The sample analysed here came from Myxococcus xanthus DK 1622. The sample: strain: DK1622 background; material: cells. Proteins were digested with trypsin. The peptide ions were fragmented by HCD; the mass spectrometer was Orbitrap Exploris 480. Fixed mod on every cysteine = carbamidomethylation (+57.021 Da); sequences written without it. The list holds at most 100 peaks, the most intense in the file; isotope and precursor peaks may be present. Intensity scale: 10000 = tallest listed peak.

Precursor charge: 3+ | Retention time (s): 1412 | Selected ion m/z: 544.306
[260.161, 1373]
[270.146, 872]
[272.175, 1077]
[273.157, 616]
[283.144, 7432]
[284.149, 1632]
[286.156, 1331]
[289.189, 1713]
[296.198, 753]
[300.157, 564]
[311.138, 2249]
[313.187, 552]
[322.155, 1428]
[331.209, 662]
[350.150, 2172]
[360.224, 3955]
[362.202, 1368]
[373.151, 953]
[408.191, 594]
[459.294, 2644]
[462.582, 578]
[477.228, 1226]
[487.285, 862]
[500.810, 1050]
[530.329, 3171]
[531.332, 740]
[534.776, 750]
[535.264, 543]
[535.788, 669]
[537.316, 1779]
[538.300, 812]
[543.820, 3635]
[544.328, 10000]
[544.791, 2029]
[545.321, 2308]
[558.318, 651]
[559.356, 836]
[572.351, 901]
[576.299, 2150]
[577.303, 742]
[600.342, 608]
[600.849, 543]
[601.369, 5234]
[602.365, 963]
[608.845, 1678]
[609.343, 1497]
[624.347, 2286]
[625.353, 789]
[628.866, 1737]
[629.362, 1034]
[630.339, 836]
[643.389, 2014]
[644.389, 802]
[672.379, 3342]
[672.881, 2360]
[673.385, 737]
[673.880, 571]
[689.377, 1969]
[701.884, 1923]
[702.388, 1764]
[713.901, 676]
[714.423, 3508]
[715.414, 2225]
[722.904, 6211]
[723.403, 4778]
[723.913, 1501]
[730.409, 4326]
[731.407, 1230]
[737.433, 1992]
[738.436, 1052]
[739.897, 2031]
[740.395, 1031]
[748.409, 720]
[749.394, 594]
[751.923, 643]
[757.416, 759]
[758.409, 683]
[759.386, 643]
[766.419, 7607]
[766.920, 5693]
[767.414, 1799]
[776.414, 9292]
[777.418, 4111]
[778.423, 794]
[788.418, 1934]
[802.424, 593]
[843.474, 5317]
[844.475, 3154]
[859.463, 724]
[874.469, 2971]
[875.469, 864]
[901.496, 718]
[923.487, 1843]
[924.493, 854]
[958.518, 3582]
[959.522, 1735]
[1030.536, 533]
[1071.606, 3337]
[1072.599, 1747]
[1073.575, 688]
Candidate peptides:
#1 VSTSGKLDIEAAVAAAK, high
Modified residues: none | Elemental formula: C70H123N19O25 | Matched intensity: 38% | Bonds covered: 13 of 16 | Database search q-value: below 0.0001 | From protein: Peptidase, S8A (Subtilisin) subfamily (MXAN_0653, Q1DEK2) | Observed mass: 1629.896 Da
Peaks accounted for: 289.189 y3, 360.224 y4, 459.294 y5, 530.329 y6, 601.369 y7, 730.409 y8, 958.518 y10, 1071.606 y11, 628.866 y13^2, 672.379 y14^2, 722.904 y15^2, 766.419 y16^2, 788.418 b8, 901.496 b9, 1030.536 b10, 713.901 y15-18^2, 757.416 y16-18^2, 270.146 b3-18, 260.161 a3, 538.300 prec-18^3, 273.157 internal-SGK, 313.187 internal-AAVA, 531.332 y6 iso1, 629.362 y13^2 iso1, 672.881 y14^2 iso1, 673.385 y14^2 iso2, 723.403 y15^2 iso1, 731.407 y8 iso1, 766.920 y16^2 iso1, 959.522 y10 iso1
Looks chimeric with: YFSLVDSAGK (2+, m/z 543.78): 311.138 b2, 362.202 y4, 477.228 y5, 576.299 y6, 776.414 y8, 923.487 y9